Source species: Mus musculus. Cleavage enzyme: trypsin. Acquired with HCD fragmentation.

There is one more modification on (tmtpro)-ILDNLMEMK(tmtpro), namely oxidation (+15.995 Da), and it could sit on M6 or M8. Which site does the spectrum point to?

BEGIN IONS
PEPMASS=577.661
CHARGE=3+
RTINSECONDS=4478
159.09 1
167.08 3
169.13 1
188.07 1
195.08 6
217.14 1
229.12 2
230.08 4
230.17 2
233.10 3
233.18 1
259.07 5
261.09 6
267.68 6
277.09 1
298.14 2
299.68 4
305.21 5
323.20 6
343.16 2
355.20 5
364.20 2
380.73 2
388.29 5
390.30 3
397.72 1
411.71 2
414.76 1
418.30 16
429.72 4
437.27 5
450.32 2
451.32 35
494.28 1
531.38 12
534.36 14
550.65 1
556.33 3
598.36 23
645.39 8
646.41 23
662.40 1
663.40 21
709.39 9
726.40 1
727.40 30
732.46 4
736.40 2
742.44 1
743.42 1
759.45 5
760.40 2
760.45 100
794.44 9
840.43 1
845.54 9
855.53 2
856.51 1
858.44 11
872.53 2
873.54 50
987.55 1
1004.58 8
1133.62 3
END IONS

Modified at M8: (tmtpro)-ILDNLMEM(ox)K(tmtpro). The site that agrees with y2 at 598.36, y3 at 727.40 and b6 at 1004.58 is M8 and not M6.

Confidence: 99%
Fragment ions: 229.12 is internal LD; 230.08 is internal DN; 233.10 is internal ME-CO; 259.07 is internal EM(ox)-H2O; 261.09 is internal ME; 267.68 is y2-CH4SO²⁺; 277.09 is internal EM(ox); 299.68 is y2²⁺; 305.21 is tag ion; 343.16 is internal LDN; 355.20 is y3-H2O²⁺; 364.20 is y3²⁺; 390.30 is a1; 397.72 is y4-CH4SO²⁺; 418.30 is b1; 429.72 is y4²⁺; 451.32 is y1; 531.38 is b2; 534.36 is y2-CH4SO; 556.33 is parent-CH4SO³⁺; 598.36 is y2; 646.41 is b3; 663.40 is y3-CH4SO; 709.39 is y3-H2O; 727.40 is y3; 732.46 is a4; 742.44 is b4-H2O; 743.42 is b4-NH3; 760.45 is b4; 794.44 is y4-CH4SO; 840.43 is y4-H2O; 845.54 is a5; 855.53 is b5-H2O; 856.51 is b5-NH3; 858.44 is y4; 873.54 is b5; 987.55 is b6-NH3; 1004.58 is b6; 1133.62 is b7